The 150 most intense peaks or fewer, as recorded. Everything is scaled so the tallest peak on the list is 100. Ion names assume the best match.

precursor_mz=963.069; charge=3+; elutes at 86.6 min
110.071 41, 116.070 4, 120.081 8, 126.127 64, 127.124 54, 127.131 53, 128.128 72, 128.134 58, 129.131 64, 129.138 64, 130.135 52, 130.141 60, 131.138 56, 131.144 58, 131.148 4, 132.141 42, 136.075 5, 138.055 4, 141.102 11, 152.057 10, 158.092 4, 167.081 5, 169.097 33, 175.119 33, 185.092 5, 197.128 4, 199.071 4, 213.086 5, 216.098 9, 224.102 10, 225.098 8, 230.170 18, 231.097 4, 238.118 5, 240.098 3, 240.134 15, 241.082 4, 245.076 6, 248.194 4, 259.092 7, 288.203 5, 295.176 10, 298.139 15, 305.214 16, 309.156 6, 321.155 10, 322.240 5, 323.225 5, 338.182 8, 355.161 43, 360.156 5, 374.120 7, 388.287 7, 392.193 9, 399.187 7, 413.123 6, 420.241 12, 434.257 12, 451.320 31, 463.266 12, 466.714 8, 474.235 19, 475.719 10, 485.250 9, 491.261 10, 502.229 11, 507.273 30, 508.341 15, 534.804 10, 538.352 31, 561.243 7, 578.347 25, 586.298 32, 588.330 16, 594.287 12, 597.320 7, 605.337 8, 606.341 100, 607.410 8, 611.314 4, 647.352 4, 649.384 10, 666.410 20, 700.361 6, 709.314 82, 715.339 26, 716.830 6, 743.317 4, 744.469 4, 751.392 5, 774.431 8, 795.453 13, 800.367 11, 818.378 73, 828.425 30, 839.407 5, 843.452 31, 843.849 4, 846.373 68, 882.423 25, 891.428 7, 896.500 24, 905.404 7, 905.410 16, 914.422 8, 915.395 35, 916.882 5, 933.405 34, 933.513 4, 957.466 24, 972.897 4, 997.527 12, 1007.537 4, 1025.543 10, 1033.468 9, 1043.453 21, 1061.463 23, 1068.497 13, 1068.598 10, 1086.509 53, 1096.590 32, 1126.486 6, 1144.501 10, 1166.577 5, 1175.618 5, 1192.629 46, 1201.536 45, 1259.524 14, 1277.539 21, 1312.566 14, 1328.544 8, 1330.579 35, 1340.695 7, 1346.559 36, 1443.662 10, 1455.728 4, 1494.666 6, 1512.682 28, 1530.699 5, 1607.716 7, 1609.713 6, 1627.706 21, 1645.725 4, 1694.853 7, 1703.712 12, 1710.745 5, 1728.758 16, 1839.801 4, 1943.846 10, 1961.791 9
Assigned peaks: imm(H) 110.071 | imm(F) 120.081 | reporter 126.127 | reporter 127.124 | reporter 127.131 | reporter 128.128 | reporter 128.134 | reporter 129.131 | reporter 129.138 | reporter 130.135 | reporter 130.141 | reporter 131.138 | reporter 131.144 | reporter 131.148 | reporter 132.141 | imm(Y) 136.075 | y1-17 158.092 | y1 175.119 | internal-ET-18 213.086 | internal-SQ 216.098 | internal-HS 225.098 | internal-ET 231.097 | internal-EE-18 241.082 | internal-ED 245.076 | internal-EE 259.092 | whole tag 305.214 | y2-17 321.155 | y2 338.182 | internal-EDE 374.120 | internal-C(+57.02)DH 413.123 | b1 434.257 | y3 485.250 | y4 586.298 | b2 594.287 | b3 709.314 | y5 715.339 | a4 818.378 | y6 828.425 | b4 846.373 | a5 905.410 | b5-18 915.395 | b13-98^2+ 916.882 | b5 933.405 | y7 957.466 | a6 1033.468 | b6-18 1043.453 | b6 1061.463 | y8-18 1068.497 | y8 1086.509 | b7-18 1144.501 | y9 1201.536 | b8-18 1259.524 | b8 1277.539 | y10-18 1312.566 | y10 1330.579 | b9-98 1346.559 | y11 1443.662 | y12-98 1512.682 | y13-98 1627.706 | b12-98 1703.712 | y14-98 1728.758 | y16-98 1943.846 | b14-98 1961.791
Likeliest peptide: (+304.21)-EC(+57.02)DHSQTDS(+79.97)LEDEEIETFYR 99%
Mods: a TMTpro tag on the N-terminus, carbamidomethylation on C2 and phosphorylation on S9 | Elemental formula: C111[13C]7H177N28[15N]2O50PS | Theoretical neutral mass: 2886.1864 Da | Source protein: 1-phosphatidylinositol 4,5-bisphosphate phosphodiesterase delta-1 (Plcd1, Q8R3B1) | Protein positions: 187-206 | Taxon: Mus musculus | Order not fixed by the main ion series: T7-D8

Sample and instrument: Species: Mus musculus. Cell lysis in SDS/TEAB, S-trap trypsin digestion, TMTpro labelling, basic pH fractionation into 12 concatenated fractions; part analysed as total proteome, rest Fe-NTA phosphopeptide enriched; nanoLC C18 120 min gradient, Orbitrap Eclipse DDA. Sample details: material: chondrocytes; extract: phosphopeptide enriched (Fe-NTA); fraction: 10. Protein cleavage by trypsin.